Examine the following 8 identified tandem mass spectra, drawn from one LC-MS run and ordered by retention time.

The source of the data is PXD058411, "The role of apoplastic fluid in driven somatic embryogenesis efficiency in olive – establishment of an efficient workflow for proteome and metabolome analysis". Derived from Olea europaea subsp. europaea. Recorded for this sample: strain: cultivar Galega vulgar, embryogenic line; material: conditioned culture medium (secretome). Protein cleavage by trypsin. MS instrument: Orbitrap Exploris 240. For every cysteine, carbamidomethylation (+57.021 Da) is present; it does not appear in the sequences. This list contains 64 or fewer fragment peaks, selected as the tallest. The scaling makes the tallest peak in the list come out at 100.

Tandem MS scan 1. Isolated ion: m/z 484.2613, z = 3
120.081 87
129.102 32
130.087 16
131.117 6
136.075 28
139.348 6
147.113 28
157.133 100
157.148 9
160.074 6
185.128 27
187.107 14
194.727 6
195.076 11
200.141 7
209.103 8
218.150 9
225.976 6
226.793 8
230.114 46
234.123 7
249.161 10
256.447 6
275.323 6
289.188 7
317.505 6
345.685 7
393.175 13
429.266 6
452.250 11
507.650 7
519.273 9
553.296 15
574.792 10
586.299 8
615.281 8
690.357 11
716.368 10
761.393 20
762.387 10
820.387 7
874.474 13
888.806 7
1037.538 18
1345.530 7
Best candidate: AITQYLAHTYAAK
Estimated probability: 99%
Modified residues: none; Theoretical neutral mass: 1449.7616 Da; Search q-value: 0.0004; Protein match: glutathione transferase (OLEA9_A024298, A0A8S0TV38); Position in protein: 69-81; Organism: Olea europaea; Order not fixed by the main ion series: A1-I2, T3-Q4
Annotated peaks:
129.102	y(1)-H2O
130.087	y(1)-NH3
136.075	imm Y
147.113	y(1)
157.133	a(2)
185.128	b(2)
200.141	y(2)-H2O
209.103	int(AH)
218.150	y(2)
230.114	int(TQ)
289.188	y(3)
345.685	y(6)^2
393.175	int(TQY)
452.250	y(4)
519.273	y(9)^2
553.296	y(5)
574.792	y(10)-NH3^2
690.357	y(6)
761.393	y(7)
874.474	y(8)
1037.538	y(9)

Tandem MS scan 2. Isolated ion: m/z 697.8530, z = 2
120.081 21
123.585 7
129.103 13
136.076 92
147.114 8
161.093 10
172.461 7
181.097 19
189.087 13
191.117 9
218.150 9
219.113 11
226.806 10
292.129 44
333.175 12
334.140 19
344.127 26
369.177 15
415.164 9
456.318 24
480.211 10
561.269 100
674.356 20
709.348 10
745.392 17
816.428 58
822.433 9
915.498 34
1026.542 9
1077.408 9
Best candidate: STYQVAALPMDAK
Estimated probability: 99%
Modified residues: none; Theoretical neutral mass: 1393.6912 Da; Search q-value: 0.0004; Order not fixed by the main ion series: S1-T2, Y3-Q4, P9-M10
Annotated peaks:
129.103	y(1)-H2O
136.076	imm Y
147.114	y(1)
161.093	a(2)
189.087	b(2)
218.150	y(2)
292.129	int(YQ)
333.175	y(3)
334.140	b(3)-H2O
344.127	int(PMD)
415.164	int(PMDA)
480.211	b(4)
561.269	y(5)
674.356	y(6)
745.392	y(7)
816.428	y(8)
915.498	y(9)

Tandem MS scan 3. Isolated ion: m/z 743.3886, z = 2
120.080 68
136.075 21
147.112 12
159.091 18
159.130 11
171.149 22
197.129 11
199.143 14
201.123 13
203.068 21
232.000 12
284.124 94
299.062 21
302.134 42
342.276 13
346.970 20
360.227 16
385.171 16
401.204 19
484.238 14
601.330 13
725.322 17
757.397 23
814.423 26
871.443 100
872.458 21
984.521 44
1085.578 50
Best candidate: DSVVTLGGPNWNVK
Estimated probability: 99%
Modified residues: none; Theoretical neutral mass: 1484.7623 Da; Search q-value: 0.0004; Protein match: Peroxidase (OLEA9_A064890, A0A8S0PTA3); Position in protein: 129-142; Organism: Olea europaea; Order not fixed by the main ion series: D1-S2, P9-W11, N12-V13
Annotated peaks:
147.112	y(1)
159.091	imm W
171.149	int(VV-CO)
199.143	int(VV)
201.123	int(VT)
203.068	b(2)
284.124	b(3)-H2O
302.134	b(3)
360.227	y(3)
401.204	b(4)
484.238	b(5)-H2O
757.397	y(6)
814.423	y(7)
871.443	y(8)
984.521	y(9)
1085.578	y(10)

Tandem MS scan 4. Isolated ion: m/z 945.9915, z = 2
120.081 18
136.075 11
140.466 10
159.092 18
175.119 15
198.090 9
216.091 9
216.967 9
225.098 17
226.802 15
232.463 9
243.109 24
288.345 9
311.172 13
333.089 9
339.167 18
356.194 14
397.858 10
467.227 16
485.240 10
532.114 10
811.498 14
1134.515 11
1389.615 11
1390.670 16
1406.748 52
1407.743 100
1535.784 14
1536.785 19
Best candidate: QNLEPLFEQYINNLR
Estimated probability: 90%
Modified residues: none; Theoretical neutral mass: 1889.9636 Da; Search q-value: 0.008; Order not fixed by the main ion series: Q1-N2, P5-L14
Annotated peaks:
120.081	imm F
136.075	imm Y
175.119	y(1)
225.098	b(2)-H2O
243.109	b(2)
339.167	b(3)-NH3
356.194	b(3)
467.227	b(4)-H2O
485.240	b(4)
1406.748	y(11)
1535.784	y(12)
1536.785	y(12)+i

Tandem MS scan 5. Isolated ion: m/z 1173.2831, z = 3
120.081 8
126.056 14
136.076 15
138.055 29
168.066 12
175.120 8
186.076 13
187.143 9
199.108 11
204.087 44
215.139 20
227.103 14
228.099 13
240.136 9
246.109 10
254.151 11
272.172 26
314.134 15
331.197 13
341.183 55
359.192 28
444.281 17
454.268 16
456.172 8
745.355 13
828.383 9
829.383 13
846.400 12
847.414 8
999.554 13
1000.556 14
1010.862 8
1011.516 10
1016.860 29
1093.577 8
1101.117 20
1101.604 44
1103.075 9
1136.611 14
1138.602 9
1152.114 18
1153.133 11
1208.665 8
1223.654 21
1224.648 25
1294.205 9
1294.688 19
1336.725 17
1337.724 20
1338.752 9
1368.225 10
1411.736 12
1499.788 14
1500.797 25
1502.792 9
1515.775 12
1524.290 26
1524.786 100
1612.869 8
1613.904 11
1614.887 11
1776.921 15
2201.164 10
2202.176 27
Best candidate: LTGSIPESFGNLTPSLQYLYLSHNQLTGTIPR
Estimated probability: 90%
Modified residues: none; Theoretical neutral mass: 3516.8253 Da; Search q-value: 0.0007; Protein match: Polygalacturonase inhibitor-like (OLEA9_A036088, A0A8S0PUF6); Position in protein: 180-211; Organism: Olea europaea; Order not fixed by the main ion series: L1-T2, G3-S4, I5-T13, P14-Y18, N24-I30
Annotated peaks:
120.081	imm F
136.076	imm Y
175.120	y(1)
187.143	a(2)
215.139	b(2)
228.099	int(TGS-H2O)
246.109	int(TGS)
254.151	b(3)-H2O
272.172	y(2)
314.134	int(PES)
331.197	a(4)
341.183	b(4)-H2O
359.192	b(4)
454.268	b(5)-H2O
999.554	y(9)
1000.556	y(9)+i
1136.611	y(10)
1223.654	y(11)
1224.648	y(11)+i
1336.725	y(12)
1337.724	y(12)+i
1499.788	y(13)
1500.797	y(13)+i
1612.869	y(14)
2201.164	y(19)

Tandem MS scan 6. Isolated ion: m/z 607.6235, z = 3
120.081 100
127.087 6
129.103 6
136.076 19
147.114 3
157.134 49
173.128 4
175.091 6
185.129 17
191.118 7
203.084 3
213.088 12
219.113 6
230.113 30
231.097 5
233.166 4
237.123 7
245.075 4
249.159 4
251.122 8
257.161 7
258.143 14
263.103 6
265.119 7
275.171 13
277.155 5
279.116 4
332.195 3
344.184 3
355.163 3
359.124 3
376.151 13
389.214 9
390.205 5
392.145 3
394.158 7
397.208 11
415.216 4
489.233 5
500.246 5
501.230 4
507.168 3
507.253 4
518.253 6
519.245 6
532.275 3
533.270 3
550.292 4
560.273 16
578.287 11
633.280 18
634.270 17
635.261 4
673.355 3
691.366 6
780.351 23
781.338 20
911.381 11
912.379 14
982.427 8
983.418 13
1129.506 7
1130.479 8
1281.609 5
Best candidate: AIETYIFAMFDEDQK
Estimated probability: 90%
Modified residues: none; Theoretical neutral mass: 1819.8339 Da; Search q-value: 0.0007; Order not fixed by the main ion series: A1-I2, E3-T4
Annotated peaks:
120.081	imm F
129.103	y(1)-H2O
136.076	imm Y
147.114	y(1)
157.134	a(2)
175.091	int(AM-CO)
185.129	b(2)
191.118	int(FA-CO)
203.084	int(AM)
213.088	int(ET-H2O)
219.113	int(FA)
231.097	int(ET)
237.123	int(TY-CO)
245.075	int(DE)
249.159	int(YI-CO)
251.122	y(4)-H2O^2
257.161	y(2)-H2O
258.143	y(2)-NH3
263.103	int(FD)
265.119	int(TY)
275.171	y(2)
277.155	int(YI)
279.116	int(MF)
344.184	int(IET)
390.205	y(3)
392.145	int(FDE)
397.208	b(4)-H2O
415.216	b(4)
501.230	y(4)-H2O
519.245	y(4)
550.292	a(5)
560.273	b(5)-H2O
578.287	b(5)
634.270	y(5)
673.355	b(6)-H2O
691.366	b(6)
781.338	y(6)
912.379	y(7)
983.418	y(8)
1130.479	y(9)

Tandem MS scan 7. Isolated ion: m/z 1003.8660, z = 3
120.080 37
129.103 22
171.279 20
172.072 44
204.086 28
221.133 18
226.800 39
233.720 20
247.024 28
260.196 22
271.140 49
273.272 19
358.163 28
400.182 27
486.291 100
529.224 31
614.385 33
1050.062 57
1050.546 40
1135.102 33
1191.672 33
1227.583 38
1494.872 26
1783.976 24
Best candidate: NGVEEVLGLGPLSDFEQQGLEALKPELK
Estimated probability: 90%
Modified residues: none; Theoretical neutral mass: 3008.5706 Da; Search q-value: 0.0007; Protein match: Malate dehydrogenase (OLEA9_A015830, A0A8S0USN8); Position in protein: 309-336; Organism: Olea europaea; Order not fixed by the main ion series: N1-G2, V6-L7, G8-L9, G10-L23, P25-E26, L27-K28
Annotated peaks:
120.080	imm F
129.103	y(1)-H2O
172.072	b(2)
260.196	y(2)
271.140	b(3)
358.163	int(VEE)
400.182	b(4)
486.291	y(4)
529.224	b(5)
614.385	y(5)
1050.062	y(19)^2
1135.102	y(21)^2

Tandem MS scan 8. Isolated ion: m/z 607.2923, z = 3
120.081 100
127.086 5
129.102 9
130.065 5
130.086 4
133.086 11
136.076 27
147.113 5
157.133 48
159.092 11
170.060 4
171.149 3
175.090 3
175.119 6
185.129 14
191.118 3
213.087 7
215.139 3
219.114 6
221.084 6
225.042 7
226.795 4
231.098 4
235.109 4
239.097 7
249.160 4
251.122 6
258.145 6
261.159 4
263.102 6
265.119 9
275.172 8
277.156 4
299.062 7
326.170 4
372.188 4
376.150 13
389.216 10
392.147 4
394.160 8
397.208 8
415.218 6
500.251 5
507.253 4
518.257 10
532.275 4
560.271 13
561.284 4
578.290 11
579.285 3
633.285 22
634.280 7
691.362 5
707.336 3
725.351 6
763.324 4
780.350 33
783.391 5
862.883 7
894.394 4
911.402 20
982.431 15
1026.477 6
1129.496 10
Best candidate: AIETYIFAMFDENQK
Estimated probability: 99%
Modified residues: none; Theoretical neutral mass: 1818.8498 Da; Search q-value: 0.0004; Protein match: Glucan endo-1,3-beta-glucosidase, acidic-like (OLEA9_A066957, A0A8S0T8E1); Position in protein: 305-319; Organism: Olea europaea; Order not fixed by the main ion series: A1-I2, E3-T4
Annotated peaks:
120.081	imm F
129.102	y(1)-H2O
130.086	y(1)-NH3
136.076	imm Y
147.113	y(1)
157.133	a(2)
185.129	b(2)
191.118	int(FA-CO)
213.087	int(ET-H2O)
219.114	int(FA)
231.098	int(ET)
235.109	int(FD-CO)
249.160	int(YI-CO)
251.122	y(4)-NH3^2
258.145	y(2)-NH3
261.159	int(IF)
263.102	int(FD)
265.119	int(TY)
275.172	y(2)
277.156	int(YI)
372.188	y(3)-NH3
376.150	int(ETY-H2O)
389.216	y(3)
392.147	int(FDE)
394.160	int(ETY)
397.208	b(4)-H2O
415.218	b(4)
500.251	y(4)-H2O
518.257	y(4)
560.271	b(5)-H2O
578.290	b(5)
633.285	y(5)
691.362	b(6)
763.324	y(6)-NH3
780.350	y(6)
911.402	y(7)
982.431	y(8)
1129.496	y(9)